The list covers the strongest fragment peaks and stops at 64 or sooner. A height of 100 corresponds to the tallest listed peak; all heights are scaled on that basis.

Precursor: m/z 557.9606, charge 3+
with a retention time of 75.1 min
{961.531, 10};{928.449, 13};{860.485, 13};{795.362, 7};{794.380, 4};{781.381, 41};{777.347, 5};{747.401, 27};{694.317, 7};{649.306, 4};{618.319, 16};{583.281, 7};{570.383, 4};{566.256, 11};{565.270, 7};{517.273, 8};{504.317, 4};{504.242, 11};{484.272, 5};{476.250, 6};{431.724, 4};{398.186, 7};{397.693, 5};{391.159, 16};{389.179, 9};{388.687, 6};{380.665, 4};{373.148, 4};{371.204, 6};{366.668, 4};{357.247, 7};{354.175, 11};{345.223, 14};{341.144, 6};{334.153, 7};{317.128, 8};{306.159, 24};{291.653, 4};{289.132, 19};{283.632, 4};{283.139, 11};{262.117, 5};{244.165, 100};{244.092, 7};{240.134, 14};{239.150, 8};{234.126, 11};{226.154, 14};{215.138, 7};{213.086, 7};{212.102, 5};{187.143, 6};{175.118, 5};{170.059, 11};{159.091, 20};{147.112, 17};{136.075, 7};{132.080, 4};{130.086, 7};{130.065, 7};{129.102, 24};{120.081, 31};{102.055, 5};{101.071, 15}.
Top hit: QKNPDQTLENFIPK
Chance of being right: 99%
Also possible: none in contention
Modified residues: none
Backbone bonds with an ion: 9 of 13
Measured neutral mass: 1670.860 Da
Stretches of unproven order: Q1-N3, P4-D5, E9-N10
Matched peaks: 147.112 y1, 244.165 y2, 357.247 y3, 504.317 y4, 747.401 y6, 860.485 y7, 961.531 y8, 371.204 b3, 583.281 b5, 129.102 y1-H2O, 130.086 y1-NH3, 226.154 y2-H2O, 239.150 b2-H2O, 240.134 b2-NH3, 120.081 b2-H2O++, 354.175 b3-NH3, 565.270 b5-H2O, 566.256 b5-NH3, 283.139 b5-H2O++, 283.632 b5-NH3++, 694.317 b6-NH3, 794.380 b7-H2O, 795.362 b7-NH3, 397.693 b7-H2O++, 398.186 b7-NH3++, 649.306 b11-H2O++, 101.071 a1, 187.143 TL-CO internal, 212.102 NP internal, 213.086 PD internal, 215.138 TL internal, 244.092 DQ internal, 262.117 NF internal, 341.144 PDQ internal, 373.148 ENF-H2O internal, 391.159 ENF internal, 504.242 LENF internal, 102.055 Imm-E

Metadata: This sample is of Marchantia polymorpha origin. The study compares Marchantia polymorpha knock-down mutants of the FERONIA homolog (Mpfer-1) and the MARIS homolog (Mpmri-1) with wild-type Tak-1 and Tak-2 by transcriptomics and proteomics. It asks how these cell wall integrity components regulate defense and abscisic acid responses. Conditions of this sample: run type: fraction series; material: thallus with rhizoids; pooled conditions: Tak-1, Tak-2, Mpfer-1, Mpmri-1; extract: strong cation exchange fractionation; fraction: SCX fraction 8. Peptides were produced with trypsin as the protease. The measurements used Q Exactive Plus as the mass spectrometer and HCD for fragmentation.